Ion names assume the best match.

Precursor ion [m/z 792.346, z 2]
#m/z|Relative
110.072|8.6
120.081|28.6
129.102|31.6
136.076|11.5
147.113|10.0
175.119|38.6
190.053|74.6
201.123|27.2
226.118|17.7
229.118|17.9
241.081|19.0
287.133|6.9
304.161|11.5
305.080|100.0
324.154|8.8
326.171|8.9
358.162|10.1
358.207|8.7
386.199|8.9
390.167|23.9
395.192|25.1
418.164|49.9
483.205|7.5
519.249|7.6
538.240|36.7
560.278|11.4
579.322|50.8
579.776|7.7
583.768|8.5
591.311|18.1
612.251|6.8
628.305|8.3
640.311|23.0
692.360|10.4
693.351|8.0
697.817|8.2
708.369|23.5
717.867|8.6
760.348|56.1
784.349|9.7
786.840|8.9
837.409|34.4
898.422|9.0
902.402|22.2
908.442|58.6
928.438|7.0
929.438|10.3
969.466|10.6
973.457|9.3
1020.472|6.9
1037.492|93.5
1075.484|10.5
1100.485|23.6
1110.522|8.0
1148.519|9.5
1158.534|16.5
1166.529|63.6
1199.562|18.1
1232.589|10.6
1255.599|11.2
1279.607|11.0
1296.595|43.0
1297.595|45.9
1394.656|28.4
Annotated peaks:
120.081  imm(F)
175.119  y1+
190.053  b1+
201.123  DL-CO internal
229.118  DL internal
241.081  b2-CH4SO+
287.133  y2-NH3+
304.161  y2+
305.080  b2+
358.162  DLE internal
390.167  a3+
418.164  b3+
483.205  b4-CH4SO+
519.249  y8++
579.322  y4+
583.768  y9++
612.251  b5-CH4SO+
640.311  y10++
697.817  y11++
708.369  y5+
760.348  prec-CH4SO++
837.409  y6+
908.442  y7+
1020.472  y8-NH3+
1037.492  y8+
1148.519  y9-H2O+
1166.529  y9+
1279.607  y10+
1394.656  y11+
Matches:
1. (ac)-M(ox)DLEEAEEFKER | 0.99
Modified residues: acetylation on the N-terminus and oxidation on M1; Chemical formula: C66H102N16O27S; Monoisotopic mass: 1582.6821 Da; Share of listed intensity explained: 63%; Source protein: TATA box-binding protein-associated factor RNA polymerase I subunit B (TAF1B, Q53T94); Protein positions: 1-12; Organism: Homo sapiens

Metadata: Organism(s): Homo sapiens. Recorded for this sample: method: label-free. Protease for the digest: trypsin. Spectra were acquired by HCD fragmentation.